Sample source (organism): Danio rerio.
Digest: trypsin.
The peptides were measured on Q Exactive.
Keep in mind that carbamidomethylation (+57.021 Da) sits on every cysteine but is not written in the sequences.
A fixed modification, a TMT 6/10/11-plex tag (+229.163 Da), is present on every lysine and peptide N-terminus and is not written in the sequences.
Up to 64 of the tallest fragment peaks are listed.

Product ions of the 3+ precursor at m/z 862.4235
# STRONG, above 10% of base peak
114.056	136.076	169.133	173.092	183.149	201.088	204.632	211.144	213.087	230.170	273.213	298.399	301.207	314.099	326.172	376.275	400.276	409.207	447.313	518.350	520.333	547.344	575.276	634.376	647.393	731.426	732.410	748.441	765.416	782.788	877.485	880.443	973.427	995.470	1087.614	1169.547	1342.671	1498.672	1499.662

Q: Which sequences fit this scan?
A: AVFSMDDTAESDPIETEAAK
Reliability: confident, 99%

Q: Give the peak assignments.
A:
mz,ion
173.092,internal TA
183.149,internal PI-CO
201.088,internal AE
211.144,internal PI
213.087,internal DP
230.170,cleaved tag
273.213,a1
301.207,b1
326.172,internal DPI
376.275,y1
400.276,b2
447.313,y2
518.350,y3
547.344,b3
634.376,b4
647.393,y4
748.441,y5
765.416,b5
877.485,y6
880.443,b6
995.470,b7
1087.614,y8
Likely co-fragmented peptide: ACFYSDPVETVQDIPNGSK/3 at m/z 862.43, with y3 520.333, y5 731.426, b6 973.427, b8 1169.547